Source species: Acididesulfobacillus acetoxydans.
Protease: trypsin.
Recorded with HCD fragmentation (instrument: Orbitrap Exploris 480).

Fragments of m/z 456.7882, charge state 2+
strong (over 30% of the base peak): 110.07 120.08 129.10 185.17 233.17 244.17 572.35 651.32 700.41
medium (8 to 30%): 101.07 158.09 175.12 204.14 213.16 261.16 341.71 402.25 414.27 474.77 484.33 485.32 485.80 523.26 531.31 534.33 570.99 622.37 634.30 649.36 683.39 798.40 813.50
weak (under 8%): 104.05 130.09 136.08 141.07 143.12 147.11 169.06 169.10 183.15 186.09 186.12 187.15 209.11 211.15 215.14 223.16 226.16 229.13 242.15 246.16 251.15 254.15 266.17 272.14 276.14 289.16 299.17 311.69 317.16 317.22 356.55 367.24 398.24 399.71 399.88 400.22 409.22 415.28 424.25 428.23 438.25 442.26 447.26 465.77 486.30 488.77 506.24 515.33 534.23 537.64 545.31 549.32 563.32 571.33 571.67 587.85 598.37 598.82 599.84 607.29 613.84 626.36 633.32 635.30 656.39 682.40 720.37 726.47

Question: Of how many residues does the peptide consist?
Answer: Residue count: 8.

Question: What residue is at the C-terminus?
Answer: Residue: arginine (R).

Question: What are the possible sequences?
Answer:
1. VIQGIINR: 0.99

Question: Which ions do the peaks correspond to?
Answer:
- 175.12: y1
- 289.16: y2
- 402.25: y3
- 515.33: y4
- 572.35: y5
- 700.41: y6
- 813.50: y7
- 213.16: b2
- 398.24: b4
- 158.09: y1-NH3
- 272.14: y2-NH3
- 683.39: y6-NH3
- 185.17: a2
- 299.17: int. IQG
- 101.07: imm(Q)
Likely interfering peptide: ITYRADKAGIIHAPIGK (4+, m/z 456.77): y1 147.11, y2 204.14, b2 215.14, y3 317.22, y4 414.27, y6 622.37, b6 720.37